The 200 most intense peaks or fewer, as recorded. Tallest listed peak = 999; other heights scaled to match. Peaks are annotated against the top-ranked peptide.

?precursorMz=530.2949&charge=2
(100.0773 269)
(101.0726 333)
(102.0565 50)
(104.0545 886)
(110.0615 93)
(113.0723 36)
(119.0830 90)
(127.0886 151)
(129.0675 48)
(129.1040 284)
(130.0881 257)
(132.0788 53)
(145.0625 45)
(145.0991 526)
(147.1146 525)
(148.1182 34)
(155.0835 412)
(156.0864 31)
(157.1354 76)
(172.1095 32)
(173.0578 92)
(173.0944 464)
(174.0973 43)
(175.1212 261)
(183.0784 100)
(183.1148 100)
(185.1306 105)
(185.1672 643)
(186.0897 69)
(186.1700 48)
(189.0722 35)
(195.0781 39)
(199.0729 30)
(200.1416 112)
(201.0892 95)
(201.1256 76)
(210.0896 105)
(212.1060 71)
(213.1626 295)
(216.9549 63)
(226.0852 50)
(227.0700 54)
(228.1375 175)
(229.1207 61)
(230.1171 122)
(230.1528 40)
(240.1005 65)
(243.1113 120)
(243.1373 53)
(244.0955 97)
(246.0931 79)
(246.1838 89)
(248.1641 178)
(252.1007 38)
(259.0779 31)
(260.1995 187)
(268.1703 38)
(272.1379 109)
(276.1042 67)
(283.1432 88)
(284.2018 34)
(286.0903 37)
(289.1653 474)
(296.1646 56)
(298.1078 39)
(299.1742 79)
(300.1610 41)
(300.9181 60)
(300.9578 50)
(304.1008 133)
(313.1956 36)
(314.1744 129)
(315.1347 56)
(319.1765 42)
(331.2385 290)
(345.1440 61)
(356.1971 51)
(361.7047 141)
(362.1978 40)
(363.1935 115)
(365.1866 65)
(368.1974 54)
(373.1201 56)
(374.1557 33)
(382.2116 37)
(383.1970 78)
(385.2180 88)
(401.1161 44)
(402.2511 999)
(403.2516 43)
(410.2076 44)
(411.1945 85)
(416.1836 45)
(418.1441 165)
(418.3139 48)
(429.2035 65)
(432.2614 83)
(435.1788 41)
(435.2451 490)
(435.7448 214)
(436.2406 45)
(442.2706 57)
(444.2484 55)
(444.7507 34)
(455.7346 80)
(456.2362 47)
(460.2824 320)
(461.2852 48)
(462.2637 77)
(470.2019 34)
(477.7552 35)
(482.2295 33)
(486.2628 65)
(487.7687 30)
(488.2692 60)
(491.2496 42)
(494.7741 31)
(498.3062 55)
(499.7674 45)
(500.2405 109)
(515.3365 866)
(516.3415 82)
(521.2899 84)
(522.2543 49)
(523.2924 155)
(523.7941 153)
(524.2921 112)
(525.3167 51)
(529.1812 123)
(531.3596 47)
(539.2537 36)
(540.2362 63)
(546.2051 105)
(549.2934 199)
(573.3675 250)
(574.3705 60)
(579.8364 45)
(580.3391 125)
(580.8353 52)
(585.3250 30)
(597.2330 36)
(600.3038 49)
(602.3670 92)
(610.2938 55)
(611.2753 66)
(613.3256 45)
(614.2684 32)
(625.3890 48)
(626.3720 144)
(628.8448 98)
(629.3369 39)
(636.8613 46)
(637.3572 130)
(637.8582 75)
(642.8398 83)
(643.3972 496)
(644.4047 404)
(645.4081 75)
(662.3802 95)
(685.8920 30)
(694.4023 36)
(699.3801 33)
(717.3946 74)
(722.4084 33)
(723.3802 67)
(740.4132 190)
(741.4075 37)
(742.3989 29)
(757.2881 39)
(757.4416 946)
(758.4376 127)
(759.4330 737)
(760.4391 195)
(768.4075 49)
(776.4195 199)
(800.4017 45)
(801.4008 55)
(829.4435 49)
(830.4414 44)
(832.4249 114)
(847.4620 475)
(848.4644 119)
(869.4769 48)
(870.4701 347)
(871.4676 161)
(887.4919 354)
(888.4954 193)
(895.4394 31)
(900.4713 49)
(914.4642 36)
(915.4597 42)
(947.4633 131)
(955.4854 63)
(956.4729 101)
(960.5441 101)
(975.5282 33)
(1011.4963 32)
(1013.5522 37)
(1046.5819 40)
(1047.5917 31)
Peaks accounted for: Q immonium (101.0726), E immonium (102.0565), y_1-18 (129.1040), y_1-17 (130.0881), a_2 (145.0991), y_1 (147.1146), y_1 M+1 (148.1182), b_2-18 (155.0835), b_2-18 M+1 (156.0864), b_2 (173.0944), b_2 M+1 (174.0973), y_2 (260.1995), b_3-18 (283.1432), int ALE-18 (296.1646), int DAL (300.1610), int ALE (314.1744), int QDA (315.1347), y_3 (331.2385), int TQD (345.1440), b_4 (416.1836), int DALE (429.2035), y_8-18(2+) (435.2451), y_8-18(2+) M+1 (435.7448), y_4-18 (442.2706), y_8(2+) (444.2484), y_8(2+) M+1 (444.7507), y_4 (460.2824), y_4 M+1 (461.2852), y_9-17(2+) (486.2628), y_9(2+) (494.7741), prec-18(2+) (521.2899), y_5 (573.3675), y_5 M+1 (574.3705), b_6 (600.3038), y_7 (759.4330), y_7 M+1 (760.4391), y_8-18 (869.4769), y_8-17 (870.4701), y_8-17 M+1 (871.4676), y_8 (887.4919), y_8 M+1 (888.4954)
Interpretation: ATQDALEALK
Posterior probability: 99%
PTMs: none
Monoisotopic mass: 1058.5608 Da
Precursor error: +13.6 ppm
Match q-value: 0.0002
Stretches of unproven order: none
Probably co-isolated: VLANLSVDTK, charge 2, m/z 530.31; its peaks: b_2 (213.1626), y_2 (248.1641), b_3 (284.2018), y_3 (363.1935), y_4 (462.2637), y_5 (549.2934), y_6 (662.3802), y_7 (776.4195), y_8 (847.4620), y_9 (960.5441)

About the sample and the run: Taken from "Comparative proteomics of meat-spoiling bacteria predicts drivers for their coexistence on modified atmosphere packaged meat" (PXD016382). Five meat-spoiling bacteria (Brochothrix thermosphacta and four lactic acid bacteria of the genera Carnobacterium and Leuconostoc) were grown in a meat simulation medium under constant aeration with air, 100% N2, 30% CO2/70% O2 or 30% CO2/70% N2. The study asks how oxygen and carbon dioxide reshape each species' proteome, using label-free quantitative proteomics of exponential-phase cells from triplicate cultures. The sample: material: bacterial cells; medium: meat simulation medium; time: exponential growth phase. Proteins were cut into peptides with trypsin. Acquisition details: instrument Q Exactive HF-X, fragmentation HCD.